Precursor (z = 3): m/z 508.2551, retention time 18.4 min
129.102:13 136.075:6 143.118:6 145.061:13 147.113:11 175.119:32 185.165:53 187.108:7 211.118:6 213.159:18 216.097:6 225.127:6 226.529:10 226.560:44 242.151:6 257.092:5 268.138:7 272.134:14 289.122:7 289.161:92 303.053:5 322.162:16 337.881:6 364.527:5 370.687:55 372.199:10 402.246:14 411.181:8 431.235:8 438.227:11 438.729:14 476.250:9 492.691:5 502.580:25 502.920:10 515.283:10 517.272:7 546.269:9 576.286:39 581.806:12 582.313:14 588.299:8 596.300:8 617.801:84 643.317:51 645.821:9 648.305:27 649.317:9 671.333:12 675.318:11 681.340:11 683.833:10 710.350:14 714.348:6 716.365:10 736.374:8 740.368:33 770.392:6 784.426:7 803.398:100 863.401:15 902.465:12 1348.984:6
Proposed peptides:
1. SGARPSYRPFDNR	near certain
Intensity explained: 34%
Bonds covered: 6 of 12
Protein: ATP citrate synthase (FOMPIDRAFT_1136654, S8F2S2)
Precursor neutral mass: 1521.743 Da
Residues the ladder does not order: S1-G2, P5-R8, P9-D11
Fragment matches:
m/z 289.16: y2
m/z 617.80: b11²⁺
m/z 576.29: y9²⁺
m/z 175.12: y1
m/z 648.31: y5
m/z 502.58: precursor-NH3³⁺
m/z 272.13: y2-NH3
m/z 145.06: b2
m/z 681.34: y11-NH3²⁺
m/z 438.23: b8²⁺
m/z 372.20: b4
m/z 645.82: y10-NH3²⁺
m/z 136.08: Y immonium
m/z 216.10: b3

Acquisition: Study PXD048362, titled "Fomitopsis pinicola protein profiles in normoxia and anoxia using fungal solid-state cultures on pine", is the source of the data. Source species: Fomitopsis pinicola. The digest was prepared with trypsin. The experiment used Orbitrap Exploris 480 as its mass spectrometer.